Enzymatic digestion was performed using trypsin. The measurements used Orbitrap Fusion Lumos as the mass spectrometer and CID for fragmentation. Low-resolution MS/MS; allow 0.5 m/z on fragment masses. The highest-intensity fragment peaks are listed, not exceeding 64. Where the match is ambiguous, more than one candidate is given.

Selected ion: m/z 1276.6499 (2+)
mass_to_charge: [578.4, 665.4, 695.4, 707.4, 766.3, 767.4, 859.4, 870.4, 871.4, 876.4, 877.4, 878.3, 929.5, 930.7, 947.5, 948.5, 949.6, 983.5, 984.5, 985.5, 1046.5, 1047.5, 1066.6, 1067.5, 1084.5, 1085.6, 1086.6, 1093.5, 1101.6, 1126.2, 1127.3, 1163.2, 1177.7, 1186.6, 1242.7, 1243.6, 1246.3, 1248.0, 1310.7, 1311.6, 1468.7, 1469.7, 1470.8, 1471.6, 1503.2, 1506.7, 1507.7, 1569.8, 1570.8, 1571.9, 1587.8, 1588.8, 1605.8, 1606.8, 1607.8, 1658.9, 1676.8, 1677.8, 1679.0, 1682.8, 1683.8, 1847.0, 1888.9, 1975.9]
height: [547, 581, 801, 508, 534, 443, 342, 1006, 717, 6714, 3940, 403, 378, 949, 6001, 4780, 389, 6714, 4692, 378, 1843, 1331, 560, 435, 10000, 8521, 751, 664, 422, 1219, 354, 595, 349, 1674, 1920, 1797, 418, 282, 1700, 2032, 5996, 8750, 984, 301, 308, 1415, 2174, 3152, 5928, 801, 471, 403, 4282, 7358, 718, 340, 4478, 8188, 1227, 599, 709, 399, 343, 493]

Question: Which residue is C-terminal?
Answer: Tyrosine (Y).

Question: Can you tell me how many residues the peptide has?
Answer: 20 residues long.

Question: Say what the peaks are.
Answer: 578.4 [y(4)], 665.4 [y(5)], 876.4 [y(7)], 947.5 [y(8)], 1046.5 [y(9)], 1242.7 [y(11)], 1468.7 [y(13)], 1569.8 [y(14)], 1682.8 [y(15)], 707.4 [b(4)], 870.4 [b(5)], 983.5 [b(6)], 1084.5 [b(7)], 1310.7 [b(9)], 1506.7 [b(11)], 1605.8 [b(12)], 1676.8 [b(13)], 859.4 [y(7)-NH3], 929.5 [y(8)-H2O], 1975.9 [y(17)-NH3], 1066.6 [b(7)-H2O], 1587.8 [b(12)-H2O], 1658.9 [b(13)-H2O], 871.4 [b(5) 13C], 877.4 [y(7) 13C], 984.5 [b(6) 13C], 1047.5 [y(9) 13C], 1085.6 [b(7) 13C], 1243.6 [y(11) 13C], 1683.8 [y(15) 13C]

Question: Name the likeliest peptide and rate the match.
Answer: [+229.1629]-NDTFYLTPEPVVAPNSPIWY (confidence 99%)

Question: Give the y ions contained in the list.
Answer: y4, y5, y7, y8, y9, y11, y13, y14 and y15.

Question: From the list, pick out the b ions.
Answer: b4, b5, b6, b7, b9, b11, b12 and b13.

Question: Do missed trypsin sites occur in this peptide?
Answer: Count: 0.